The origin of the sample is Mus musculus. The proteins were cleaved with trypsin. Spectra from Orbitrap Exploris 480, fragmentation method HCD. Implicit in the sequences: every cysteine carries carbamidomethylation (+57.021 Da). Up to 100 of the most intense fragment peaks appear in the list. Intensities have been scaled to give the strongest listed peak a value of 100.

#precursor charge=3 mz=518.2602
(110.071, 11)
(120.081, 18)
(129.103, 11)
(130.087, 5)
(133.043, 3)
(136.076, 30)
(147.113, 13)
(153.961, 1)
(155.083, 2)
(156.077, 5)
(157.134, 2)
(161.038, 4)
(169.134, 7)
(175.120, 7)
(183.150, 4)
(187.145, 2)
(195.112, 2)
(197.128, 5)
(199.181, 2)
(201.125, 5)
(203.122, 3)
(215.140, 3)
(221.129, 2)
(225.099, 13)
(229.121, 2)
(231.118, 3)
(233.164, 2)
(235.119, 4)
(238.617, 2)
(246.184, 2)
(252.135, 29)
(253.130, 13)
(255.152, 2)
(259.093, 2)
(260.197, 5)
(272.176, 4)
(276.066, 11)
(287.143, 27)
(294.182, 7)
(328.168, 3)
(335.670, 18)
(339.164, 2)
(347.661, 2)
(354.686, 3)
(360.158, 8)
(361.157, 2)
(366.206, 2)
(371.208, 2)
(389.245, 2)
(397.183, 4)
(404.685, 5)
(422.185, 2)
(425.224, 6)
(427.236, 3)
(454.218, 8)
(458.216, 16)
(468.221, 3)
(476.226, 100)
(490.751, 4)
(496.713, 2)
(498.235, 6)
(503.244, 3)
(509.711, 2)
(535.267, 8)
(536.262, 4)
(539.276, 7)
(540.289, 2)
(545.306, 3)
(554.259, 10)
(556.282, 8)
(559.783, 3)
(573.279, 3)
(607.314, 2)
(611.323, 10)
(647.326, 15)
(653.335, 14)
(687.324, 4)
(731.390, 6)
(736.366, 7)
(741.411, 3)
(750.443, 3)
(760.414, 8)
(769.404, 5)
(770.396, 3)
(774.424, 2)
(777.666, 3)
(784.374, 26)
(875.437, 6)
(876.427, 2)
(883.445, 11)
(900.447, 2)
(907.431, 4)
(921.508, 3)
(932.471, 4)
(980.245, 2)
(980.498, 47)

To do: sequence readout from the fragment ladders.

Charge 3+ and m/z 518.2602 put the neutral mass of the precursor at 1551.759 Da.

From the C-terminus, the y series, with water plus one proton (19.018) as its origin:
y1 147.113: +128.095 = K
y2 294.182: +147.069 = F
y3 425.224: +131.042 = M
y4 554.259: +129.035 = E
y5 653.335: +99.076 = V
y6 784.374: +131.039 = M
y7 883.445: +99.071 = V
y8 980.498: +97.053 = P
Mass difference, last y ion to MH+: 572.27 = residues not identified by this step

b series, read from the N-terminus, starting from a proton (1.007):
b2 225.099: +224.092 = possibly H + S (order not shown)
b? 476.226: +251.127 = residues not identified by this step
b? 573.279: +97.053 = P
b? 769.404: +196.125 = possibly P + V (order not shown)
b? 900.447: +131.043 = M

Reading, N- to C-terminus: <gap 224.092><gap 251.127>PPVMVEMFK (unresolved stretches are given as masses).

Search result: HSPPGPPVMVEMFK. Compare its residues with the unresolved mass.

224.092 = HS (calculated 224.091)
251.127 = PPG (calculated 251.127)
The whole peptide comes to 1551.758 Da, against 1551.759 measured.

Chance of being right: 0.99
Labelled peaks: 476.226 b5, 980.498 y8, 252.135 int PPG, 287.143 b6(2+), 784.374 y6, 120.081 imm F, 335.670 b7(2+), 458.216 b5-H2O, 653.335 y5, 225.099 b2, 147.113 y1, 110.071 imm H, 883.445 y7, 129.103 y1-H2O, 554.259 y4, 360.158 int MVE, 556.282 int PVMVE, 294.182 y2, 539.276 y9(2+), 169.134 int PV-CO, 425.224 y3, 197.128 int PV, 769.404 b8, 201.125 int VE-CO, 130.087 y1-NH3, 687.324 int PVMVEM, 490.751 y8(2+), 536.262 y4-H2O, 231.118 int VM, 545.306 int PPGPPV, 427.236 int PVMV, 328.168 int PVM, 573.279 b6, 203.122 int VM-CO, 607.314 y11-H2O(2+), 229.121 int VE, 900.447 b9, 238.617 b5(2+), 155.083 int PG, 195.112 int PP